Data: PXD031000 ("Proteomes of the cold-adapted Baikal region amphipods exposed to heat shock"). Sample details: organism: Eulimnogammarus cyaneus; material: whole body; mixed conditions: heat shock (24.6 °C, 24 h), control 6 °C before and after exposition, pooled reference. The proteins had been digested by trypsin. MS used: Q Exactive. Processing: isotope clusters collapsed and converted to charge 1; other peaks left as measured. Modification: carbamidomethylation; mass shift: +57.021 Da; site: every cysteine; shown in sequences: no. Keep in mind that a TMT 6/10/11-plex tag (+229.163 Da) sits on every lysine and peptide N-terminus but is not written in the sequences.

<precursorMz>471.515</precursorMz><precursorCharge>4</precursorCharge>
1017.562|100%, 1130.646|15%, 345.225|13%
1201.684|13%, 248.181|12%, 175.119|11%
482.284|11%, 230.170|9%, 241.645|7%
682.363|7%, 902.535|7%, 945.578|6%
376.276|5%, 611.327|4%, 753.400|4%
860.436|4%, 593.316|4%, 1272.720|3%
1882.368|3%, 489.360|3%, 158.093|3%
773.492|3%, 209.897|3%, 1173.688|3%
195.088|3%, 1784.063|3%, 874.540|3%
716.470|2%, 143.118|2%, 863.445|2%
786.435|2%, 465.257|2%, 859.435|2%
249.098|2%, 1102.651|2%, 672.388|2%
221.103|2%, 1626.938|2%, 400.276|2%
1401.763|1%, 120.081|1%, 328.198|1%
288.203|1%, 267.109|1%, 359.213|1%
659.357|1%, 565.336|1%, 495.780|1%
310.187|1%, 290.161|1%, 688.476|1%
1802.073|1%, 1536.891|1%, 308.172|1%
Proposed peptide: EKGEDIAAEHGIR [99%]
Chemical formula: C75[13C]8H137N21[15N]2O26 | Explained intensity: 80% | Backbone bonds with an ion: 12 of 12 | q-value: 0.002 | Neutral mass: 1882.031 Da
Ion assignments:
158.093: y1-NH3
175.119: y1
195.088: internal HG
230.170: intact tag
241.645: y4^2
249.098: internal EH-H2O
267.109: internal EH
288.203: y2
308.172: internal HGI
328.198: y3-NH3
345.225: y3
359.213: b1
465.257: y4-NH3
482.284: y4
593.316: y5-H2O
611.327: y5
659.357: internal KGED
682.363: y6
688.476: a2
716.470: b2
753.400: y7
773.492: b3
874.540: a4
902.535: b4
1017.562: b5
1102.651: a6
1130.646: b6
1173.688: a7
1201.684: b7
1272.720: b8
1401.763: b9